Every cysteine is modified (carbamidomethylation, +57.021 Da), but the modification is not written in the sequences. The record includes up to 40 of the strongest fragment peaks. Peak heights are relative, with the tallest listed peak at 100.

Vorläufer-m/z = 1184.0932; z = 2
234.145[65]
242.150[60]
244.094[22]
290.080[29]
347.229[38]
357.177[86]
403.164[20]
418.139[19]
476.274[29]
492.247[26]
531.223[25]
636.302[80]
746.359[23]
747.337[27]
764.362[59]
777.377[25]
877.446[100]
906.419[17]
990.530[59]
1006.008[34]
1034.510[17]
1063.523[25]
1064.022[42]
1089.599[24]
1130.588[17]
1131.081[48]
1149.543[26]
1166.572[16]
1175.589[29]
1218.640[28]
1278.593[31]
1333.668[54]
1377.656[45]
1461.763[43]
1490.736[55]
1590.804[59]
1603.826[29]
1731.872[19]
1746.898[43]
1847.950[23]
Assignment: LQDYTGVEKDEVILQCEISK
Certainty: 99%
Next best: none close
Mass error: +1.8 ppm | Share of listed intensity explained: 91% | Backbone bonds with an ion: 16 of 19
Assignments: 234.15 (y2) | 347.23 (y3) | 476.27 (y4) | 636.30 (y5) | 764.36 (y6) | 877.45 (y7) | 990.53 (y8) | 1089.60 (y9) | 1218.64 (y10) | 1333.67 (y11) | 1461.76 (y12) | 1590.80 (y13) | 1746.90 (y15) | 1847.95 (y16) | 1006.01 (y17(2+)) | 1063.52 (y18(2+)) | 242.15 (b2) | 357.18 (b3) | 777.38 (b7) | 906.42 (b8) | 1034.51 (b9) | 1149.54 (b10) | 1278.59 (b11) | 1377.66 (b12) | 1490.74 (b13) | 1603.83 (b14) | 1731.87 (b15) | 747.34 (y6-NH3) | 1175.59 (precursor-NH3(2+)) | 244.09 (internal QD) | 290.08 (internal CE) | 403.16 (internal CEI) | 418.14 (internal QCE) | 531.22 (internal LQCE) | 1064.02 (y18(2+) 13C)

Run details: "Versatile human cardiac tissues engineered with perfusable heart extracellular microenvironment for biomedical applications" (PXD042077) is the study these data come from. The sample analysed here came from Sus scrofa domesticus. Cleaved with trypsin. MS instrument: Q Exactive HF | fragmentation: HCD.